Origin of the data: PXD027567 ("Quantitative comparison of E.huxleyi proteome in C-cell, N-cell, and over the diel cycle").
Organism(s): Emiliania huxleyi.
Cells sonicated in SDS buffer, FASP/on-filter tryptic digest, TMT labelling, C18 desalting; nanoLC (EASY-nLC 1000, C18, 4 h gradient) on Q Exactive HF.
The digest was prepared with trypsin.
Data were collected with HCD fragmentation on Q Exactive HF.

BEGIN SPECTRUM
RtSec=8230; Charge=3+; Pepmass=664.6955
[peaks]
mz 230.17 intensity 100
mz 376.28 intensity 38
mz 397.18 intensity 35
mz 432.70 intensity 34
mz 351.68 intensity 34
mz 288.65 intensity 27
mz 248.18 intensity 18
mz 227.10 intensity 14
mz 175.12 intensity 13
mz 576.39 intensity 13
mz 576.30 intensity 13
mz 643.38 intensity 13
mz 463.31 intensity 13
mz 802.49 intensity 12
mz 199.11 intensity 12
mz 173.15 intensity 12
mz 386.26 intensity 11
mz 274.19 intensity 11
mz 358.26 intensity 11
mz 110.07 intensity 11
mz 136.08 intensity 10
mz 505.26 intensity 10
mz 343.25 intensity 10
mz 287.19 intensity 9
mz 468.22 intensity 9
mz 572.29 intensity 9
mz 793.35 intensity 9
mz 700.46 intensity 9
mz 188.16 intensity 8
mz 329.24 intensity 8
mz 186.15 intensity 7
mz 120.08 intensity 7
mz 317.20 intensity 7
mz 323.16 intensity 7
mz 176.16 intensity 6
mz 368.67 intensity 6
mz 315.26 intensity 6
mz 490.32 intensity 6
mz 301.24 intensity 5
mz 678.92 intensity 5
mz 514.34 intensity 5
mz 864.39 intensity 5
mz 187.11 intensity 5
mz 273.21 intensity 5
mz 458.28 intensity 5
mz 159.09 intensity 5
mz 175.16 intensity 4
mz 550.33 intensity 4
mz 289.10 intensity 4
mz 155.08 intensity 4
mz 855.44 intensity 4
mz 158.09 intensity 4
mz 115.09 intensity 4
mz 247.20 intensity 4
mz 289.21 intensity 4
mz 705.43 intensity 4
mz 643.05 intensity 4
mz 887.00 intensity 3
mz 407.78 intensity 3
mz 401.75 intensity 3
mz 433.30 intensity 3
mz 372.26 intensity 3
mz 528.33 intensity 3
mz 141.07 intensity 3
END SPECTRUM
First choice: [TMT6plex]-GM[Oxidation]AAC[Carbamidomethyl]GAAAAIPELSK[TMT6plex] (almost certain, 99%)
Modified residues: a TMT 6/10/11-plex tag on the N-terminus, oxidation on M2, carbamidomethylation on C5 and a TMT 6/10/11-plex tag on K16
Formula: C79[13C]8H148N20[15N]2O26S2
Error: +3.1 ppm
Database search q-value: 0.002
Protein: Light harvesting protein (Lhcf27, R1EGM0)
Location: 225-240
Cleavage: one end was not made by the enzyme
Stretches of unproven order: M2-A3, C5-G6, A8-I11
Peak assignments: 230.17 = whole tag; 376.28 = y1; 576.39 = y3; 576.30 = b4; 463.31 = y2; 802.49 = y5; 358.26 = y1-H2O; 505.26 = b3; 287.19 = b1; 793.35 = b6; 864.39 = b7; 705.43 = y4; 401.75 = y5^2